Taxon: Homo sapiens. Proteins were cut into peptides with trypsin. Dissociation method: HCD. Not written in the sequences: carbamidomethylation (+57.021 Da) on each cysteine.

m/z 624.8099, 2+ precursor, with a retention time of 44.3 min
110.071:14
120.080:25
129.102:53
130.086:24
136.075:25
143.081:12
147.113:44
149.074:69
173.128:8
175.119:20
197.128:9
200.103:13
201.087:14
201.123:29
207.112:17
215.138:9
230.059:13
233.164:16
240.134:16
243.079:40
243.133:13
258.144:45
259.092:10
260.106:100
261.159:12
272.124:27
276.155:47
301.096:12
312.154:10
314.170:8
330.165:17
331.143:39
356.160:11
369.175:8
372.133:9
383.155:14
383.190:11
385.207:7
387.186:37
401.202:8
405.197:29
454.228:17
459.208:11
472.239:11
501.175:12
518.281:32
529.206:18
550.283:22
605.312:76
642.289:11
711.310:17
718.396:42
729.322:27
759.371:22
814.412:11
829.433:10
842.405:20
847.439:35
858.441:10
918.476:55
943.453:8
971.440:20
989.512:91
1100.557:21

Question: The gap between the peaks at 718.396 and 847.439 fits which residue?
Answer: A gap of 129.043 fits glutamate (E), residue mass 129.043.

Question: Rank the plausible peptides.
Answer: MQAAEISLEEK
Confidence in the match: 99%
Lower-ranked matches: none

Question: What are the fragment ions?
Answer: 147.113 y1; 276.155 y2; 405.197 y3; 518.281 y4; 605.312 y5; 718.396 y6; 847.439 y7; 918.476 y8; 989.512 y9; 260.106 b2; 331.143 b3; 129.102 y1-H2O; 130.086 y1-NH3; 258.144 y2-H2O; 387.186 y3-H2O; 829.433 y7-H2O; 550.283 y10-H2O^2+; 243.079 b2-NH3; 143.081 int AA; 173.128 int IS-CO; 200.103 int QA; 201.087 int AE; 201.123 int IS; 215.138 int EI-CO; 243.133 int EI; 259.092 int EE; 272.124 int AAE; 312.154 int EIS-H2O; 314.170 int AEI; 330.165 int EIS; 385.207 int AAEI; 401.202 int AEIS; 459.208 int SLEE

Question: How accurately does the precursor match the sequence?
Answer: Calculated m/z 624.8107 implies an error of -1.2 ppm.